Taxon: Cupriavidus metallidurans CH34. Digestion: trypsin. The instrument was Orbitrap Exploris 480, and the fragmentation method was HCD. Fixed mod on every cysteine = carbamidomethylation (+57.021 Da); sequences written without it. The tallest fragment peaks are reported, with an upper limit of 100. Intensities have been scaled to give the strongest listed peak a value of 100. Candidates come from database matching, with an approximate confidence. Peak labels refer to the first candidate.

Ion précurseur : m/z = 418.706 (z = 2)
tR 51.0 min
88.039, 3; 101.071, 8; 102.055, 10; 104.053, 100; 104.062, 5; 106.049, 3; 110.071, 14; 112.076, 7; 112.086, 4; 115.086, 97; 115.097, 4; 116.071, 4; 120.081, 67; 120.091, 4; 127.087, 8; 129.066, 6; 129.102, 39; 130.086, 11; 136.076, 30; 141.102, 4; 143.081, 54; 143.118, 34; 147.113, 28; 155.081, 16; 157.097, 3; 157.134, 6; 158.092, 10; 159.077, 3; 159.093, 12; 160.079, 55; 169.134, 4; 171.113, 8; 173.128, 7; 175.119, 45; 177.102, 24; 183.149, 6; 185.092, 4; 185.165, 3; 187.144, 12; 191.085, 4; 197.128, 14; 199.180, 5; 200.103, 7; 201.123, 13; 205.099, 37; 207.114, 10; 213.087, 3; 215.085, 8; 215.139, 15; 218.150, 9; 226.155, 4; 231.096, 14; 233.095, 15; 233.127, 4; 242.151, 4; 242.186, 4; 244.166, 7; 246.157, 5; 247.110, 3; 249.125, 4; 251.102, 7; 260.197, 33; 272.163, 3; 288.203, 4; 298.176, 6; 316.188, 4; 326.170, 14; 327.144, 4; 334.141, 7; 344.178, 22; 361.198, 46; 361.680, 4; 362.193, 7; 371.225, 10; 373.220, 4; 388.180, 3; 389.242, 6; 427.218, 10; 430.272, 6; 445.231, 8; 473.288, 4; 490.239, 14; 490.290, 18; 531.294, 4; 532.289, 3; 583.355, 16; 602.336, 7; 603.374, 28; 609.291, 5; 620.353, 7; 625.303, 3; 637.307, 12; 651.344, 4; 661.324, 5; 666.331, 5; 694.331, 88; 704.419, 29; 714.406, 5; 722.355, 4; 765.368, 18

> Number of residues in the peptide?
The peptide is 7 residues long.

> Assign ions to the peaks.
175.119: y1 +R | 361.198: y2 +W | 490.239: y3 +E | 637.307: y4 +F | 694.331: y5 +G | 765.368: y6 +A | 143.081: b2 +AA | 200.103: b3 +G | 158.092: y1-NH3 | 115.086: a2 | 334.141: int(GFE) | 102.055: immonium E | 112.086: immonium R-NH3 | 120.081: immonium F | 159.093: immonium W

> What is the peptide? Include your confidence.
AAGFEWR (near certain, 99%)

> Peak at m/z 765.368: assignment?
m/z 765.368 is due to y6, that is, the last 6 residues (AGFEWR), charge 1+.

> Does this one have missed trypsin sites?
No.

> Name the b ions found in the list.
b2 and b3.

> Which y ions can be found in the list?
y1, y2, y3, y4, y5 and y6.